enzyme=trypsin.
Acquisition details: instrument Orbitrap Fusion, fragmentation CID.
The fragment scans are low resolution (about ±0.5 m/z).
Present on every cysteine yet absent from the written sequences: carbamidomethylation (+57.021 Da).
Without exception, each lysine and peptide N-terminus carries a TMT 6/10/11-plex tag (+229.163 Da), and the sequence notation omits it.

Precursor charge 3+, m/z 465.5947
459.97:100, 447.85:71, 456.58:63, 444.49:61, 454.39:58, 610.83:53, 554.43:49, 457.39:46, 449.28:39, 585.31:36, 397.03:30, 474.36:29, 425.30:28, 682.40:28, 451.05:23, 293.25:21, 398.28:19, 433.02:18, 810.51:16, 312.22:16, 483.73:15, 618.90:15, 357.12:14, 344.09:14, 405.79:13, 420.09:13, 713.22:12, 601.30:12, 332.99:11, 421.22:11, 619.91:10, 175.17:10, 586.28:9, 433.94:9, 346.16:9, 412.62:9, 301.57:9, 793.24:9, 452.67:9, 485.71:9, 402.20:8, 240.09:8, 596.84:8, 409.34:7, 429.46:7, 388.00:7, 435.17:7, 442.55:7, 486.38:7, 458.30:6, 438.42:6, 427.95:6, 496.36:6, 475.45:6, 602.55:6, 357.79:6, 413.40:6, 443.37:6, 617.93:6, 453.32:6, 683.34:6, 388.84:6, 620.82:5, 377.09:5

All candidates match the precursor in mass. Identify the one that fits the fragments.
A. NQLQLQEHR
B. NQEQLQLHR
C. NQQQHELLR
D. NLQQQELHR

D = NLQQQELHR. The b and y ions that match come to 9 for A, 6 for B, 6 for C and 12 for D.

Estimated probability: 99%
Interpreted peaks: 175.17 (y1); 312.22 (y2); 425.30 (y3); 554.43 (y4); 682.40 (y5); 810.51 (y6); 405.79 (y6^2+); 344.09 (b1); 585.31 (b3); 357.12 (b4^2+); 485.71 (b6^2+); 610.83 (b8^2+); 429.46 (a2); 459.97 (precursor-H2O^3+); 586.28 (b3 iso1); 683.34 (y5 iso1)